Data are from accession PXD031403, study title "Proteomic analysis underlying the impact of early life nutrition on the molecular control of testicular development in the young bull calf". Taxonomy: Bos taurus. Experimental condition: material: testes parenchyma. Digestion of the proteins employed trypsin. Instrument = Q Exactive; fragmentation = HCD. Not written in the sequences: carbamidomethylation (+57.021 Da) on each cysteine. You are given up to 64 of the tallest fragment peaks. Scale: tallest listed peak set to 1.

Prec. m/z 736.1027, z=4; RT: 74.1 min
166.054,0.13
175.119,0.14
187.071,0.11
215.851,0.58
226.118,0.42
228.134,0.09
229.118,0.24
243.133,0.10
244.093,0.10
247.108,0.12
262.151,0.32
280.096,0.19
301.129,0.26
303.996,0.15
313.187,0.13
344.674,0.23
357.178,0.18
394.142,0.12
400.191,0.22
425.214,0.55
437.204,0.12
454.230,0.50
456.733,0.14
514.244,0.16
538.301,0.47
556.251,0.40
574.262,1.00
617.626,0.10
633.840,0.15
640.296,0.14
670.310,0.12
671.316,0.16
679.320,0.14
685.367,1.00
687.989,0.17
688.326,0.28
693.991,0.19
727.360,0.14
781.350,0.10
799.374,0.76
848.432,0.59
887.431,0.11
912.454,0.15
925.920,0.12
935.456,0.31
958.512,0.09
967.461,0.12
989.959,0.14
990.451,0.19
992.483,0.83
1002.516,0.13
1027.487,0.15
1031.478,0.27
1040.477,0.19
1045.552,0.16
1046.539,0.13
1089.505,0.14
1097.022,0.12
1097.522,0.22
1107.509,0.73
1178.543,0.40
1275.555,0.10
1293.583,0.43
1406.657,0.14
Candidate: VAHAKEENLSMHQM(+15.99)LDQTLLELNNM(+15.99), probability 0.50 / VAHAKEENLSM(+15.99)HQMLDQTLLELNNM(+15.99), probability 0.40
The fragments leave the site open.
Protein's organism: Bos taurus
Fragment matches for the first candidate: y1 = 166.05, y2 = 280.10, y3 = 394.14, b16^3 = 617.63, b18^3 = 693.99, b16^2 = 925.92, b17^2 = 989.96, b18-H2O^2 = 1031.48, b18^2 = 1040.48, b19^2 = 1097.02, b19^2 iso1 = 1097.52
Probable co-eluting peptide: YHTTAPQLDADGSYFLYSR/3 at m/z 735.68, with y1 = 175.12, y2 = 262.15, b2 = 301.13, y3 = 425.21, y4 = 538.30, b5 = 574.26, b6 = 671.32, y5 = 685.37, b7 = 799.37, y6 = 848.43, b8 = 912.45, y7 = 935.46, y8 = 992.48, b9 = 1027.49, y9 = 1107.51, y10 = 1178.54, y11 = 1293.58, y12 = 1406.66